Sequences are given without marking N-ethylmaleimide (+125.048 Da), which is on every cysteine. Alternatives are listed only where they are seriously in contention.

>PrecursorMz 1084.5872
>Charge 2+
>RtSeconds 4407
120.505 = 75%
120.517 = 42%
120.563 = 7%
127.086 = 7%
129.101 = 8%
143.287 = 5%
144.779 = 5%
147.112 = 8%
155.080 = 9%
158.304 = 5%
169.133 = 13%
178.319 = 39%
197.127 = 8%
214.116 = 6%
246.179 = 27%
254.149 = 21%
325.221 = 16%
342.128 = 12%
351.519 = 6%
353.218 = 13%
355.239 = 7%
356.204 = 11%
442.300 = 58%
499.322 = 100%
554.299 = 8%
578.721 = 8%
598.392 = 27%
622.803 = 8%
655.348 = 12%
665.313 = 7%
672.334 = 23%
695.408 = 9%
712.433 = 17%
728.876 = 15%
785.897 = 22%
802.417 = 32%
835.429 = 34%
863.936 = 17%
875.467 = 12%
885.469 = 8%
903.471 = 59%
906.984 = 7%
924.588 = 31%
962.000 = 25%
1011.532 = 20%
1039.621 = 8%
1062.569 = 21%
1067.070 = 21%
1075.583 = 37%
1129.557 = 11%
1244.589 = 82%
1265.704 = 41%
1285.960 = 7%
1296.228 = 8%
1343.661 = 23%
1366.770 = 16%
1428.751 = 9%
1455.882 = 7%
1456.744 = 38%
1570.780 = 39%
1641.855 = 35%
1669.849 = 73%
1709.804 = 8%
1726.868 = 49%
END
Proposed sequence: ARGAPTTFTPEDVLNVGPVVK
Probability correct: 99%
Modifications: none
Formula: C97H158N26O30
Monoisotopic mass: 2167.1637 Da
Precursor error: -1.8 ppm
Explained intensity: 80%
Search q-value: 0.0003
Precursor neutral mass: 2167.160 Da
Order not shown by the fragments: A1-A4, P5-T6, P10-E11, P18-V19
Interpreted peaks:
mz,ion
499.322,y5
1244.589,b12
1669.849,b16
903.471,b9
442.300,y4
1726.868,b17
1265.704,y12
1570.780,b15
1456.744,b14
1075.583,p-H2O++
1641.855,a16
835.429,b16++
802.417,b8
924.588,y9
246.179,y2
598.392,y6
962.000,b19++
672.334,b13++
1343.661,b13
785.897,b15++
254.149,internal-VGP
1011.532,b20++
863.936,b17++
712.433,y7
1366.770,y13
728.876,b14++
169.133,internal-PV-CO
353.218,internal-VGPV
342.128,internal-PED
655.348,b7
875.467,a9
356.204,b4
1129.557,b11
155.080,internal-GP
1428.751,a14
695.408,y7-NH3
197.127,internal-PV
622.803,b12++
554.299,b6
129.101,y1-H2O
885.469,b9-H2O
1039.621,y10
147.112,y1
127.086,internal-GP-CO
906.984,y17++
214.116,internal-NV

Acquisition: Species listed for the study: Yarrowia lipolytica and Rhodotorula toruloides. Sample conditions: strain: IFO0880; material: cells; method: label-free data-dependent acquisition, Orbitrap Fusion Lumos. For digestion, trypsin was used. These are HCD spectra.